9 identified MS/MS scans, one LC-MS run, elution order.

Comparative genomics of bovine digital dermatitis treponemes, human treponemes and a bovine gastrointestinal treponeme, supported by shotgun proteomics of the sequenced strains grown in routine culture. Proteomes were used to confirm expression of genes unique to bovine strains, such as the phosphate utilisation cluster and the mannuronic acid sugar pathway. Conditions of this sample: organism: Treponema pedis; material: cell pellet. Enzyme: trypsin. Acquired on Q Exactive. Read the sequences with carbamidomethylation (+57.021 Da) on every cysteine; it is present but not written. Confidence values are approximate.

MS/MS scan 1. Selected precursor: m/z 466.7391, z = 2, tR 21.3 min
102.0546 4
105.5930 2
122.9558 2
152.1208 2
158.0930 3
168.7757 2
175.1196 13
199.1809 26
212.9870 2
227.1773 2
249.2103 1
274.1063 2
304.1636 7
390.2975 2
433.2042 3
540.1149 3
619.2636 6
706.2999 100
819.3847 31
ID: ILSGEEER (prob. 99%)
Share of listed intensity explained: 92%
Residues whose order the peaks leave open: G4-E5
Fragment assignments: 102.0546: imm E, 158.0930: y1-NH3, 175.1196: y1, 199.1809: a2, 227.1773: b2, 304.1636: y2, 433.2042: y3, 619.2636: y5, 706.2999: y6, 819.3847: y7

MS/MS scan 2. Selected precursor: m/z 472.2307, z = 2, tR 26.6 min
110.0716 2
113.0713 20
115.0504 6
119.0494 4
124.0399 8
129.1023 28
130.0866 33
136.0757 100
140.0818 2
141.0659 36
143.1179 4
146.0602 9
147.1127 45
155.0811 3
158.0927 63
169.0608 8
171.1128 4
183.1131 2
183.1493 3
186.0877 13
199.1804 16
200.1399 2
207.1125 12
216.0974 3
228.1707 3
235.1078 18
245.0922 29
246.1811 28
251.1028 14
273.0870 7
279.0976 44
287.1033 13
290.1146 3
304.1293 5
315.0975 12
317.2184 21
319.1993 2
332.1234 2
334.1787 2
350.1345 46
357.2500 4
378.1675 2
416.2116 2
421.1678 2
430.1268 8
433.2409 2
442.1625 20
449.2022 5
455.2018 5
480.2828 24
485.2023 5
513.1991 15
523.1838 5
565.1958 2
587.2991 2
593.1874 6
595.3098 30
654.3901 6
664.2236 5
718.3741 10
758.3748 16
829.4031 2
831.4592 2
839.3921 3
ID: NAYDYAVK (prob. 99%)
Share of listed intensity explained: 70%
Residues whose order the peaks leave open: none
Fragment assignments: 129.1023: y1-H2O, 130.0866: y1-NH3, 136.0757: imm Y, 143.1179: internal AV-CO, 147.1127: y1, 158.0927: a2, 169.0608: b2-NH3, 171.1128: internal AV, 186.0877: b2, 207.1125: internal AY-CO, 228.1707: y2-H2O, 235.1078: internal AY, 246.1811: y2, 251.1028: internal YD-CO, 279.0976: internal YD, 317.2184: y3, 332.1234: b3-NH3, 334.1787: internal YAV, 350.1345: internal AYD, 442.1625: internal YDY, 449.2022: internal DYAV, 480.2828: y4, 513.1991: internal AYDY, 595.3098: y5, 758.3748: y6, 829.4031: y7
Another precursor seems to contribute: LIDAVNTAK (2+, m/z 472.77): 319.1993: y3, 433.2409: y4, 718.3741: y7, 831.4592: y8

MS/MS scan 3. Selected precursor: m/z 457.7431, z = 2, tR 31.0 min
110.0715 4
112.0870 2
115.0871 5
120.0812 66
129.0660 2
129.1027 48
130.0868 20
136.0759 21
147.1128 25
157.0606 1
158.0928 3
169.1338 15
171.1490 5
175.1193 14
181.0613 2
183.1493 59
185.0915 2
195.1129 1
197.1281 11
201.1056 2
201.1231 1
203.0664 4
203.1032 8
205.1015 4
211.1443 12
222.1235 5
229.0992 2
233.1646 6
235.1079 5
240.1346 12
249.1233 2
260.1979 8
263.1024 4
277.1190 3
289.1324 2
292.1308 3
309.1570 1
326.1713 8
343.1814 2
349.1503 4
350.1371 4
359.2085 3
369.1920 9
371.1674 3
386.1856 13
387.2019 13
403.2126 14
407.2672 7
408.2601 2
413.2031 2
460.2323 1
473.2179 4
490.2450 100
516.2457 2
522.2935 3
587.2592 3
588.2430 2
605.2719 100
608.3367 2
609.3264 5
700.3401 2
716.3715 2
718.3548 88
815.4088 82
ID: VPLDSPMR (prob. 99%)
Share of listed intensity explained: 63%
Residues whose order the peaks leave open: none
Fragment assignments: 112.0870: imm R-NH3, 158.0928: y1-NH3, 169.1338: a2, 175.1193: y1, 183.1493: internal PL-CO, 185.0915: internal SP, 197.1281: b2, 201.1056: internal PM-CO, 203.0664: internal DS, 211.1443: internal PL, 229.0992: internal PM, 289.1324: y2-NH3, 326.1713: internal PLD, 386.1856: y3-NH3, 403.2126: y3, 413.2031: internal PLDS, 473.2179: y4-NH3, 490.2450: y4, 587.2592: y5-H2O, 588.2430: y5-NH3, 605.2719: y5, 609.3264: b6, 700.3401: y6-H2O, 718.3548: y6, 815.4088: y7

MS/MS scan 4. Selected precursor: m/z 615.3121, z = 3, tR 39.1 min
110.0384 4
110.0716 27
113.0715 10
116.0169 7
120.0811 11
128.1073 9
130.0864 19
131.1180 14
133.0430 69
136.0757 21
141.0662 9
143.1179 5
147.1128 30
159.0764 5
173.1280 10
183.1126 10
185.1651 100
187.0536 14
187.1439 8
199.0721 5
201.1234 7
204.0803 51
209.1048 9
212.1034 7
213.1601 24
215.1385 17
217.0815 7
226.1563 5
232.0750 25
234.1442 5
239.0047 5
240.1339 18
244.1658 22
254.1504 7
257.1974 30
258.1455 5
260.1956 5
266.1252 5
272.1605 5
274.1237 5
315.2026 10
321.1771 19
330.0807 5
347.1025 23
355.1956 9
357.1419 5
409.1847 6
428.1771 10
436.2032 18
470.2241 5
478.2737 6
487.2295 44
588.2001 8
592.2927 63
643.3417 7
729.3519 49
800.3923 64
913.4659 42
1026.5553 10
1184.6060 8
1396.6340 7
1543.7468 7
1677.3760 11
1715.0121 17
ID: VLCADTGTIIAHGVDSSK (prob. 99%)
Share of listed intensity explained: 67%
Residues whose order the peaks leave open: V1-L2, C3-D5, T6-T8, G13-V14
Fragment assignments: 110.0716: imm H, 130.0864: y1-NH3, 133.0430: imm C(cam), 141.0662: internal TG-H2O, 147.1128: y1, 159.0764: internal TG, 185.1651: a2, 187.1439: internal TI-CO, 199.0721: internal DT-H2O, 204.0803: internal CA-CO, 209.1048: internal AH, 213.1601: b2, 215.1385: internal TI, 217.0815: internal DT, 232.0750: internal CA, 234.1442: y2, 254.1504: internal GTI-H2O, 266.1252: internal AHG, 272.1605: internal GTI, 274.1237: internal LC, 321.1771: y3, 347.1025: internal CAD, 409.1847: internal HGVD, 436.2032: y4, 592.2927: y6, 643.3417: y13²⁺, 729.3519: y7, 800.3923: y8, 913.4659: y9, 1026.5553: y10

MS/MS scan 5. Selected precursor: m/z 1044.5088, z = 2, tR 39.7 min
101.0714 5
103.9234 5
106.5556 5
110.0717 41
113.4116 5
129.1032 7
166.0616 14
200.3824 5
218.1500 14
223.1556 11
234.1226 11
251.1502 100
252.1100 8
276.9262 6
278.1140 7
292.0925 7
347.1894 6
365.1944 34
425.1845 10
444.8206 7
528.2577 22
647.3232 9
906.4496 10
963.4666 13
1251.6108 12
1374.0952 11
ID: LHNYFYSTVGTGTTQAEAK (prob. 90%)
Share of listed intensity explained: 77%
Residues whose order the peaks leave open: L1-H2, F5-V9, T11-T13, T14-A16, A18-K19
Fragment assignments: 101.0714: imm Q, 110.0717: imm H, 129.1032: y1-H2O, 218.1500: y2, 223.1556: a2, 251.1502: b2, 252.1100: internal HN, 278.1140: internal NY, 347.1894: y3, 365.1944: b3, 425.1845: internal NYF, 528.2577: b4, 647.3232: y6, 906.4496: y9, 963.4666: y10

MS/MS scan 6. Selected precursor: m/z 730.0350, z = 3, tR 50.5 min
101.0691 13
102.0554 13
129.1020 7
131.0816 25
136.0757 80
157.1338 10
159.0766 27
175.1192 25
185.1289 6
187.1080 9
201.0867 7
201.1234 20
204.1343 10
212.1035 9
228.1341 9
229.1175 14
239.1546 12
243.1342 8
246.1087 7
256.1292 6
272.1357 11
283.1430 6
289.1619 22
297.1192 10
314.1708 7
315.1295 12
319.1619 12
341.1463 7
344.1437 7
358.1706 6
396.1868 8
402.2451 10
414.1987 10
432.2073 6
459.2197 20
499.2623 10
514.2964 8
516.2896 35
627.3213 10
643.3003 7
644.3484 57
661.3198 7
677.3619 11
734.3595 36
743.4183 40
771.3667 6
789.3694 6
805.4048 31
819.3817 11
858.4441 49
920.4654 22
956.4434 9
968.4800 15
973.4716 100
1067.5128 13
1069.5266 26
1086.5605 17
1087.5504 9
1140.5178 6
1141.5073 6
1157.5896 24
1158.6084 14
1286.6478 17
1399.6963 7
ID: SASSVQTQIEAIDDVQNINR (prob. 99%)
Share of listed intensity explained: 64%
Residues whose order the peaks leave open: S1-A2, S4-V5, Q6-T7
Fragment assignments: 102.0554: imm E, 131.0816: a2, 157.1338: internal AI-CO, 159.0766: b2, 175.1192: y1, 185.1289: internal AI, 187.1080: internal SV, 201.0867: internal EA, 201.1234: internal ID-CO, 228.1341: internal VQ, 229.1175: internal ID, 243.1342: internal IE, 246.1087: b3, 272.1357: y2-NH3, 289.1619: y2, 314.1708: internal IEA, 315.1295: b4-H2O, 344.1437: internal IDD, 358.1706: internal QTQ, 402.2451: y3, 414.1987: b5-H2O, 432.2073: b5, 499.2623: y4-NH3, 516.2896: y4, 627.3213: y5-NH3, 643.3003: b7-H2O, 644.3484: y5, 661.3198: b7, 743.4183: y6, 771.3667: b8-H2O, 789.3694: b8, 858.4441: y7, 956.4434: y8-NH3, 973.4716: y8, 1069.5266: y9-NH3, 1086.5605: y9, 1157.5896: y10, 1286.6478: y11
Another precursor seems to contribute: RPAFFDAYGDNLDTNAVDGK (3+, m/z 729.35): 204.1343: y2, 319.1619: y3, 734.3595: b6, 805.4048: b7, 819.3817: y8, 1140.5178: b10

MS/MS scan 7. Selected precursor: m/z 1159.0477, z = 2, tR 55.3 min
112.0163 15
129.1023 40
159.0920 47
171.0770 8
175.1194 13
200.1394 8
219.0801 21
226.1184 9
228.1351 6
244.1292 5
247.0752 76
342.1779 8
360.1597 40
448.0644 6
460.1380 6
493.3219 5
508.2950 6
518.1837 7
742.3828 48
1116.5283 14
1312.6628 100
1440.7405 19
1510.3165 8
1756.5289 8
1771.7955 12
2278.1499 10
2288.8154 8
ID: DMIWTDDKPVTSADYAYGIR (prob. 90%)
Share of listed intensity explained: 70%
Residues whose order the peaks leave open: D1-M2, W4-D7, P9-V10, T11-D14, Y15-A16, Y17-I19
Fragment assignments: 159.0920: imm W, 175.1194: y1, 219.0801: a2, 244.1292: internal DK, 247.0752: b2, 360.1597: b3, 508.2950: y4, 742.3828: y6, 1116.5283: y10, 1312.6628: y12, 1440.7405: y13

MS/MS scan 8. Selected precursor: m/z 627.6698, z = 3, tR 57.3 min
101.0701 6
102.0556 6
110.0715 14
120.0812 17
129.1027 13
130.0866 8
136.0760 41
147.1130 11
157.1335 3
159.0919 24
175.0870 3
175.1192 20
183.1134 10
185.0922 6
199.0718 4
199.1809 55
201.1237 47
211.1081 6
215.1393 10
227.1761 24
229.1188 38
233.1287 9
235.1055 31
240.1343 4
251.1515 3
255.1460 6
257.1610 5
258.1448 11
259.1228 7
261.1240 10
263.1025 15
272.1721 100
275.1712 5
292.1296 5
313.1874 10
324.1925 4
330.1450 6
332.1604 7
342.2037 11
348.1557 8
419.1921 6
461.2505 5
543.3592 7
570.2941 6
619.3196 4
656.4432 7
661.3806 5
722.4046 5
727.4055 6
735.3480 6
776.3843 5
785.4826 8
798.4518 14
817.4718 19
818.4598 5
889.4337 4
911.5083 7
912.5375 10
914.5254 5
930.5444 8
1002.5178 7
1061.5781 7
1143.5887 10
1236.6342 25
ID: LLSPYAPHLGEELWQK (prob. 99%)
Share of listed intensity explained: 36%
Residues whose order the peaks leave open: S3-A6, G10-L13
Fragment assignments: 101.0701: imm Q, 102.0556: imm E, 110.0715: imm H, 129.1027: y1-H2O, 130.0866: y1-NH3, 136.0760: imm Y, 147.1130: y1, 159.0919: imm W, 199.1809: a2, 227.1761: b2, 257.1610: y2-H2O, 258.1448: y2-NH3, 275.1712: y2, 330.1450: internal SPY-H2O, 332.1604: internal PYA, 348.1557: internal SPY, 419.1921: internal SPYA, 461.2505: y3, 570.2941: y9²⁺, 889.4337: y7, 1002.5178: y8, 1236.6342: y10

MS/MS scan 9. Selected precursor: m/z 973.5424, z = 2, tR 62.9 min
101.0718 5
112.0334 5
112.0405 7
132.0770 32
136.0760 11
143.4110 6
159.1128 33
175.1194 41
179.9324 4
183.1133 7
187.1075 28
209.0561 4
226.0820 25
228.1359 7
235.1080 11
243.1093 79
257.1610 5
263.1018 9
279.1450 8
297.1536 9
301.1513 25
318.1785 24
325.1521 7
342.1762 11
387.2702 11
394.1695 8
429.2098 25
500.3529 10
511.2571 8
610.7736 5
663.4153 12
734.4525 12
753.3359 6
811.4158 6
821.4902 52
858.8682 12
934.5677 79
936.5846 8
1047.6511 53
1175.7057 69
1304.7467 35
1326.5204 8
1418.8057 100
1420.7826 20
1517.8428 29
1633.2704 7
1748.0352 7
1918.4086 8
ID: SVNQVNEQIISAYILVR (prob. 99%)
Share of listed intensity explained: 75%
Residues whose order the peaks leave open: S1-V2, L15-V16
Fragment assignments: 101.0718: imm Q, 136.0760: imm Y, 159.1128: a2, 175.1194: y1, 187.1075: b2, 235.1080: internal AY, 243.1093: internal NQ, 257.1610: y2-NH3, 301.1513: b3, 342.1762: internal VNQ, 387.2702: y3, 429.2098: b4, 500.3529: y4, 511.2571: b5-NH3, 663.4153: y5, 734.4525: y6, 821.4902: y7, 934.5677: y8, 1047.6511: y9, 1175.7057: y10, 1304.7467: y11, 1418.8057: y12, 1517.8428: y13